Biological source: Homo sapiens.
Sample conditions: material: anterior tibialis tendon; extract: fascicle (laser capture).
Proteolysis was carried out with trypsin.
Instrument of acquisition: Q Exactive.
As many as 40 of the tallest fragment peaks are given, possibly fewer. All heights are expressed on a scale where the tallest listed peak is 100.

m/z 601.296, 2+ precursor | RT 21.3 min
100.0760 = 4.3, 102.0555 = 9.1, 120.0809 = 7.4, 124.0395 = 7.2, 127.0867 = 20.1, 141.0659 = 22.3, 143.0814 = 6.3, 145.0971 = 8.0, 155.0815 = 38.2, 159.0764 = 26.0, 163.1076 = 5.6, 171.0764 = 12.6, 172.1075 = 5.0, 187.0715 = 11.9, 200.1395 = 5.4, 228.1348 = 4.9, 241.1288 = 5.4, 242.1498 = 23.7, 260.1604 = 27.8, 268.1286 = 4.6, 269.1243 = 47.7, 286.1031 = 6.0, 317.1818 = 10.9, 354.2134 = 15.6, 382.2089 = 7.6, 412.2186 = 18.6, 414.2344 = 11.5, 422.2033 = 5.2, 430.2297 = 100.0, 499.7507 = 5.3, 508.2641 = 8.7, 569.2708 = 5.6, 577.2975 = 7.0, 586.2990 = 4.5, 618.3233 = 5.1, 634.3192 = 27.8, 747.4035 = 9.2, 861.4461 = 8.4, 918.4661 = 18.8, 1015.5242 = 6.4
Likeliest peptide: GEPGNIGFP[Oxidation]GP[Oxidation]K
Probability correct: 0.75
Labelled peaks:
100.0760 = 4.3 (unknown), 102.0555 = 9.1 (immonium E), 120.0809 = 7.4 (immonium F), 124.0395 = 7.2 (unknown), 127.0867 = 20.1 (int. PG-CO), 141.0659 = 22.3 (unknown), 143.0814 = 6.3 (int. P[Oxidation]G-CO), 145.0971 = 8.0 (unknown), 155.0815 = 38.2 (int. PG), 159.0764 = 26.0 (a(2)), 163.1076 = 5.6 (unknown), 171.0764 = 12.6 (int. P[Oxidation]G), 172.1075 = 5.0 (unknown), 187.0715 = 11.9 (b(2)), 200.1395 = 5.4 (int. NI-CO), 228.1348 = 4.9 (int. NI), 241.1288 = 5.4 (unknown), 242.1498 = 23.7 (y(2)-H2O), 260.1604 = 27.8 (y(2)), 268.1286 = 4.6 (unknown), 269.1243 = 47.7 (int. PGN), 286.1031 = 6.0 (unknown), 317.1818 = 10.9 (y(3)), 354.2134 = 15.6 (unknown), 382.2089 = 7.6 (int. PGNI), 412.2186 = 18.6 (y(4)-H2O), 414.2344 = 11.5 (unknown), 422.2033 = 5.2 (unknown), 430.2297 = 100.0 (y(4)), 499.7507 = 5.3 (y(10)-NH3++), 508.2641 = 8.7 (y(10)++), 569.2708 = 5.6 (unknown), 577.2975 = 7.0 (y(5)), 586.2990 = 4.5 (int. PGNIGF), 618.3233 = 5.1 (unknown), 634.3192 = 27.8 (y(6)), 747.4035 = 9.2 (y(7)), 861.4461 = 8.4 (y(8)), 918.4661 = 18.8 (y(9)), 1015.5242 = 6.4 (y(10))